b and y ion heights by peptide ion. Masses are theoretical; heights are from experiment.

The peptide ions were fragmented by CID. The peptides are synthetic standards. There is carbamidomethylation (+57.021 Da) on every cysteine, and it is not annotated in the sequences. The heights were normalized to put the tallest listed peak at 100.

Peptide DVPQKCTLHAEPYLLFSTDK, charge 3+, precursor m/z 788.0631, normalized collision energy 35
262.140	1	y2
284.658	1	b5++
299.148	1	y5++
312.155	1	b3
363.187	1	y3
364.673	1	b6++
412.232	1	y7++
415.197	1	b7++
440.214	1	b4
450.219	5	y4
471.739	1	b8++
493.763	1	y8++
540.269	14	b9++
542.290	12	y9++
568.309	2	b5
575.787	10	b10++
597.288	9	y5
640.309	48	b11++
642.330	1	y11++
688.835	2	b12++
710.859	32	y12++
728.340	7	b6
767.401	6	y13++
770.367	8	b13++
817.925	3	y14++
823.456	5	y7
826.909	4	b14++
829.387	2	b7
883.451	5	b15++
897.940	23	y15++
942.471	9	b8
961.988	27	y16++
986.519	4	y8
1000.501	2	b17++
1026.017	2	y17++
1051.025	2	b18++
1074.543	100	y18++
1079.530	1	b9
1083.572	88	y9
1108.538	12	b19++
1150.567	1	b10
1212.615	20	y10
1279.610	2	b11
1283.652	20	y11
1376.663	1	b12
1420.711	3	y12
1533.795	1	y13
1539.726	1	b13
1794.873	1	y15
1922.968	1	y16

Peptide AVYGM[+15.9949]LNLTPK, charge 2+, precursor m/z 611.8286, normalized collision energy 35
171.113	1	b2
244.166	13	y2
334.176	2	b3
343.216	1	y6++
345.213	27	y3
391.198	1	b4
416.733	1	y7++
445.244	1	y8++
458.297	3	y4
526.776	100	y9++
538.233	2	b5
572.340	7	y5
576.310	2	y10++
651.317	3	b6
685.424	6	y6
765.360	2	b7
832.460	4	y7
878.444	20	b8
889.481	15	y8
979.492	14	b9
1052.544	16	y9
1076.544	1	b10
1151.613	1	y10

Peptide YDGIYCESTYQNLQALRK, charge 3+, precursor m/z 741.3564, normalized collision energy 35
244.171	1	y4++
279.098	3	b2
303.214	1	y2
308.200	1	y5++
336.119	4	b3
364.742	1	y6++
416.298	1	y3
449.203	4	b4
485.793	1	y8++
487.335	1	y4
567.325	1	y9++
612.266	1	b5
615.394	1	y5
617.849	1	y10++
661.365	5	y11++
725.886	6	y12++
728.478	1	y6
772.297	1	b6
805.901	24	y13++
842.521	1	y7
887.433	100	y14++
901.340	1	b7
943.975	5	y15++
970.579	1	y8
988.372	1	b8
1029.999	9	y17++
1089.419	1	b9
1133.643	1	y9
1234.690	1	y10
1252.483	1	b10
1321.722	1	y11
1380.541	1	b11
1494.584	1	b12
1607.668	1	b13

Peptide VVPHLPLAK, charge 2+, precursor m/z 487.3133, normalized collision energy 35
147.113	1	y1
199.144	2	b2
218.150	1	y2
296.197	1	b3
322.200	1	b6++
331.234	1	y3
339.719	1	y6++
388.245	100	y7++
428.287	1	y4
433.256	1	b4
437.779	1	y8++
541.371	1	y5
546.340	1	b5
643.393	1	b6
678.430	1	y6
756.477	1	b7
775.482	12	y7
827.514	1	b8
874.551	1	y8

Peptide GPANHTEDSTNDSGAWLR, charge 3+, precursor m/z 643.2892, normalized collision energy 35
226.119	1	b3
239.114	1	b5++
273.163	1	y4++
288.203	11	y2
340.162	2	b4
345.190	2	y6++
354.159	1	b7++
402.704	1	y7++
411.672	9	b8++
455.188	5	b9++
459.725	10	y8++
474.282	49	y3
477.220	5	b5
505.712	19	b10++
510.249	16	y9++
545.319	39	y4
553.765	32	y10++
562.734	32	b11++
578.268	2	b6
602.341	100	y5
611.278	20	y11++
620.247	70	b12++
663.763	30	b13++
689.373	82	y6
692.274	12	b14++
707.311	10	b7
726.323	5	y13++
727.793	26	b15++
794.853	7	y14++
804.400	58	y7
820.832	13	b16++
822.338	19	b8
877.374	20	b17++
887.393	8	y16++
909.370	15	b9
918.443	42	y8
1010.417	17	b10
1019.490	14	y9
1106.522	2	y10
1124.460	2	b11
1221.549	1	y11
1239.487	1	b12
1326.519	1	b13
1350.592	1	y12
1383.541	1	b14
1454.578	1	b15

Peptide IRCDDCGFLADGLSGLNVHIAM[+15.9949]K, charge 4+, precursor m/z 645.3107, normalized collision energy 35
270.192	1	b2
273.129	1	b4++
294.148	1	y2
308.168	1	y5++
314.513	1	y8+++
330.642	1	b5++
365.185	1	y3
400.225	1	y11+++
410.657	2	b6++
414.723	1	y7++
419.232	2	y12+++
430.223	1	b3
439.168	3	b7++
471.266	2	y8++
478.269	1	y4
481.254	3	y14+++
499.776	16	y9++
512.702	38	b8++
518.948	13	y15+++
543.292	18	y10++
545.250	2	b4
567.971	10	y16+++
569.244	47	b9++
586.978	4	y17+++
599.834	6	y11++
604.763	24	b10++
615.328	3	y5
628.345	36	y12++
660.277	2	b5
662.276	10	b11++
678.664	2	y19+++
685.858	53	y13++
690.787	4	b12++
700.991	1	b19+++
714.397	1	y6
721.377	100	y14++
747.329	6	b13++
762.365	2	b21+++
770.350	3	y21+++
777.919	50	y15++
790.845	8	b14++
819.356	1	b15++
820.308	3	b6
822.384	2	y22+++
877.329	4	b7
879.964	11	y17++
941.524	1	y8
982.454	1	b18++
998.545	1	y9
1017.493	1	y19++
1024.397	13	b8
1075.006	1	y20++
1137.482	1	b9

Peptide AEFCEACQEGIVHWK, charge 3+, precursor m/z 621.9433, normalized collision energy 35
201.087	6	b2
235.629	1	y3++
285.163	1	y4++
333.192	1	y2
341.705	1	y5++
348.155	2	b3
370.216	1	y6++
470.251	2	y3
498.767	1	y8++
508.186	4	b4
569.319	4	y4
578.782	4	y9++
614.301	9	y10++
637.229	1	b5
678.822	11	y11++
682.404	1	y5
708.266	1	b6
739.425	2	y6
758.837	15	y12++
766.319	3	b13++
832.371	100	y13++
859.359	1	b14++
868.296	2	b7
868.468	2	y7
896.893	2	y14++
996.526	1	y8
1156.557	1	y9
1295.503	1	b11

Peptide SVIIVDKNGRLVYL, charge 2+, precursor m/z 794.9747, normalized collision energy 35
295.165	11	y2
300.192	57	b3
378.237	1	b7++
394.234	1	y3
413.276	45	b4
435.258	2	b8++
481.793	6	y8++
507.318	2	y4
512.344	17	b5
539.306	5	y9++
541.819	18	b10++
588.840	19	y10++
598.362	12	b11++
627.371	16	b6
645.382	53	y11++
647.896	49	b12++
663.419	10	y5
701.924	41	y12++
720.440	50	y6
729.427	46	b13++
751.459	8	y13++
755.466	8	b7
834.483	74	y7
869.509	12	b8
926.531	2	b9
962.578	90	y8
1077.605	100	y9
1082.632	14	b10
1176.674	83	y10
1195.716	7	b11
1289.758	26	y11
1294.784	16	b12
1402.842	4	y12
1457.848	1	b13

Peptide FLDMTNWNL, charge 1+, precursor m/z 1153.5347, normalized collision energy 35
432.224	1	y3
546.267	7	y4
608.275	5	b5
647.315	15	y5
722.318	9	b6
778.355	8	y6
893.382	11	y7
908.397	100	b7
1006.466	8	y8
1022.440	87	b8